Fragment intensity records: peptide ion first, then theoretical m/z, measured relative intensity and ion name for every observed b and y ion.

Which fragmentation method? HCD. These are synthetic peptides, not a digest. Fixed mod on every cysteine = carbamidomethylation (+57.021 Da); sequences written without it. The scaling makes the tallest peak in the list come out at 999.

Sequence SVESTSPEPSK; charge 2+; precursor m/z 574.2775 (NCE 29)
147.113	20	y1
187.108	639	b2
234.145	30	y2
279.150	20	y5^2
316.150	140	b3
322.666	20	y6^2
331.198	390	y3
403.182	40	b4
460.240	20	y4
481.227	20	y9^2
557.293	420	y5
644.325	290	y6
745.373	220	y7
832.405	549	y8
961.447	999	y9

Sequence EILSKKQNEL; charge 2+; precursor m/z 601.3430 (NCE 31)
132.102	70	y1
243.134	999	b2
423.738	230	y7^2
471.274	110	b8^2
480.280	799	y8^2
535.796	400	b9^2
631.341	350	y5
759.436	330	y6
846.468	949	y7
941.541	160	b8
959.552	769	y8

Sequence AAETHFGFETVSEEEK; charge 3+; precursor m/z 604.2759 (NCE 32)
143.081	270	b2
147.113	200	y1
203.103	20	y3^2
272.124	30	b3
276.155	160	y2
405.198	100	y3
411.198	30	y7^2
510.231	70	b5
534.241	100	y4
546.243	60	b10^2
621.273	999	y5
657.299	90	b6
714.321	140	b7
719.828	100	y12^2
720.341	370	y6
770.352	50	y13^2
821.389	340	y7
834.873	80	y14^2
861.389	230	b8
870.392	70	y15^2
950.431	100	y8
990.432	180	b9
1091.479	100	b10
1154.521	140	y10
1301.590	90	y11

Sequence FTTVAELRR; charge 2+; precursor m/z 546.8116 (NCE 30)
175.119	999	y1
249.123	390	b2
287.177	20	y4^2
322.696	80	y5^2
331.220	50	y2
350.171	120	b3
372.230	180	y6^2
422.754	659	y7^2
444.304	350	y3
449.239	60	b4
473.277	559	y8^2
573.347	180	y4
644.384	470	y5
649.319	50	b6
743.452	150	y6
844.500	280	y7
918.504	440	b8
945.548	50	y8